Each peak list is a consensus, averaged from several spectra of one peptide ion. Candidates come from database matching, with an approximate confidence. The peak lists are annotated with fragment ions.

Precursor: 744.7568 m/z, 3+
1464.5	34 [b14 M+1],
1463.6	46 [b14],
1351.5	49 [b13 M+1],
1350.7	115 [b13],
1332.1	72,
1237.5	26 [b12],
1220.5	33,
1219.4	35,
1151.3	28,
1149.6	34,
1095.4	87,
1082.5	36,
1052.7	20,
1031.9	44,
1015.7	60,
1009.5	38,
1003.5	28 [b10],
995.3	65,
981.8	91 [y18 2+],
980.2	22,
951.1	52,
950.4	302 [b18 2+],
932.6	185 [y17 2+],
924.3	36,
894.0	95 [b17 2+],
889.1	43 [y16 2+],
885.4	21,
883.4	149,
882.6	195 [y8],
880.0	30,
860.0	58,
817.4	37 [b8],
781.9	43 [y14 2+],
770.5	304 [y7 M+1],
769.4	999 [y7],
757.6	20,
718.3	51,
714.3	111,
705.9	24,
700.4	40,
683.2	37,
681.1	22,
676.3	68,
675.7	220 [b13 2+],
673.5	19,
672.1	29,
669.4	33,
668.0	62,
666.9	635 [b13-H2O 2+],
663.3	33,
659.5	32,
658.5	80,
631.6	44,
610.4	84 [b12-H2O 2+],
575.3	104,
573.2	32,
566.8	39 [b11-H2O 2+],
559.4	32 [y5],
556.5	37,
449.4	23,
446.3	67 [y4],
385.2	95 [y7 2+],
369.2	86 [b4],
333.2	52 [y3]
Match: AVVVSTLM[Oxidation]EGFSLIPLILEGK (confidence 99%)
Bond coverage: 12 of 20
From protein: D-serine dehydratase (SPAC1039.06, Q9US35)
Protein positions: 87-107
Protein's organism: Schizosaccharomyces pombe
Order taken from the database: A1-V3, T6-L7, E9-G10, F11-S12, P15-L16, E19-K21

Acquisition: Sample organism: Schizosaccharomyces pombe. Ion dissociation was performed by CID. Expect fragment mass errors of up to 0.5 m/z.